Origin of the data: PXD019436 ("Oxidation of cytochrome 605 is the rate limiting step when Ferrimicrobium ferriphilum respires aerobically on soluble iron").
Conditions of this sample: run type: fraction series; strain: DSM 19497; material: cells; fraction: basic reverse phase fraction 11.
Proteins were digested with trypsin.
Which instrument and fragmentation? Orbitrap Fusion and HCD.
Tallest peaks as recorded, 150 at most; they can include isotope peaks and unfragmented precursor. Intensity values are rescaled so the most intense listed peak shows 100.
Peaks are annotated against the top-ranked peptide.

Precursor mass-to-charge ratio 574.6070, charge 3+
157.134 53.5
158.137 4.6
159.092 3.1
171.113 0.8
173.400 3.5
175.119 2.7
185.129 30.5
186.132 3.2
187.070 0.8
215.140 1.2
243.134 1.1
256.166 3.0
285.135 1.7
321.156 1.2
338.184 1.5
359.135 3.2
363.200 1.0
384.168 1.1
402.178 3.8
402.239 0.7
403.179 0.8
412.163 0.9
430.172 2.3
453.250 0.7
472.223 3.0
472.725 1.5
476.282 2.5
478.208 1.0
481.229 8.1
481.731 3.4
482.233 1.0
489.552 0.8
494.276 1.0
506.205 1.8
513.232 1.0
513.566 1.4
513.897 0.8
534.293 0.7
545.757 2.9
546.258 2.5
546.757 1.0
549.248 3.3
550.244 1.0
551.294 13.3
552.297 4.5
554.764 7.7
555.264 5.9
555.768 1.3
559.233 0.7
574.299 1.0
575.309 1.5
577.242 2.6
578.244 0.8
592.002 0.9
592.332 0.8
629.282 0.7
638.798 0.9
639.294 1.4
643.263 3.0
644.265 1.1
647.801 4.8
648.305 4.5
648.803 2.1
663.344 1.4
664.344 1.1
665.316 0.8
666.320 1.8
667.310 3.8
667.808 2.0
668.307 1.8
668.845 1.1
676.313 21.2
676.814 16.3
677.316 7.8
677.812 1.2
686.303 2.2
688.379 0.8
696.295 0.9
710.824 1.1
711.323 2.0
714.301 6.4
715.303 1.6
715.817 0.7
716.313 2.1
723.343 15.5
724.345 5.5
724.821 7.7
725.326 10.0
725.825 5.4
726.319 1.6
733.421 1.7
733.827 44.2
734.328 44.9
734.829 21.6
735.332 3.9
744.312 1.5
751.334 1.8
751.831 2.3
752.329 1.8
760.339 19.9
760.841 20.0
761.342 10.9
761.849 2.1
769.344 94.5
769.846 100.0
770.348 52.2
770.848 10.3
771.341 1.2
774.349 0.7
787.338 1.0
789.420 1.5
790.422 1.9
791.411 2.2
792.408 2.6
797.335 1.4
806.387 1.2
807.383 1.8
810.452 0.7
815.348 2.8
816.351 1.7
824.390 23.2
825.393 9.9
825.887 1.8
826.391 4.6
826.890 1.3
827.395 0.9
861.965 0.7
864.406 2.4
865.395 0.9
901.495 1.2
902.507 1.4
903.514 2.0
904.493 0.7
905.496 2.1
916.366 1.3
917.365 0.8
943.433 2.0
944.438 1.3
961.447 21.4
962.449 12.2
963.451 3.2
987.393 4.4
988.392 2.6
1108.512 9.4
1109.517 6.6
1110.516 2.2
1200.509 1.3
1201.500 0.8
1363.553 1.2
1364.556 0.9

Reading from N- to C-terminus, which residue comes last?
The residue is arginine (R).

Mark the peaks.
175.119	y1 +R
338.184	y2 +Y
494.276	y4 +GV
551.294	y5 +G
666.320	y6 +D
723.343	y7 +G
824.390	y8 +T
961.447	y9 +H
481.229	y9^2+
1108.512	y10 +F
554.764	y10^2+
647.801	y11^2+ +W
676.313	y12^2+ +G
733.827	y13^2+ +N(deam)
489.552	y13^3+
769.344	y14^2+ +A
513.232	y14^3+
185.129	b2 +AL
256.166	b3 +A
774.349	b15^2+
321.156	y2-NH3
806.387	y8-H2O
943.433	y9-H2O
472.223	y9-H2O^2+
545.757	y10-H2O^2+
638.798	y11-H2O^2+
639.294	y11-NH3^2+
667.310	y12-H2O^2+
724.821	y13-H2O^2+
760.339	y14-H2O^2+
157.134	a2
187.070	AN(deam) internal
285.135	FH internal
359.135	N(deam)GW internal
430.172	AN(deam)GW internal
506.205	N(deam)GWF internal
159.092	imm W
158.137	a2 isotope
186.132	b2 isotope
472.725	y9-H2O^2+ isotope
481.731	y9^2+ isotope
482.233	y9^2+ 2nd isotope
513.566	y14^3+ isotope
513.897	y14^3+ 2nd isotope
546.258	y10-H2O^2+ isotope
546.757	y10-H2O^2+ 2nd isotope
552.297	y5 isotope
555.264	y10^2+ isotope
555.768	y10^2+ 2nd isotope
648.305	y11^2+ isotope
648.803	y11^2+ 2nd isotope
667.808	y12-H2O^2+ isotope
668.307	y12-H2O^2+ 2nd isotope
676.814	y12^2+ isotope
677.316	y12^2+ 2nd isotope
677.812	y12^2+ 3rd isotope
724.345	y7 isotope
725.326	y13-H2O^2+ isotope
725.825	y13-H2O^2+ 2nd isotope
734.328	y13^2+ isotope
734.829	y13^2+ 2nd isotope
735.332	y13^2+ 3rd isotope
760.841	y14-H2O^2+ isotope
761.342	y14-H2O^2+ 2nd isotope
761.849	y14-H2O^2+ 3rd isotope
769.846	y14^2+ isotope
770.348	y14^2+ 2nd isotope
770.848	y14^2+ 3rd isotope
825.393	y8 isotope
826.391	y8 2nd isotope
827.395	y8 3rd isotope
944.438	y9-H2O isotope
962.449	y9 isotope
963.451	y9 2nd isotope
1109.517	y10 isotope
1110.516	y10 2nd isotope

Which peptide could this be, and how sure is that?
1) ALAN(deam)GWFHTGDGGVYR (99%)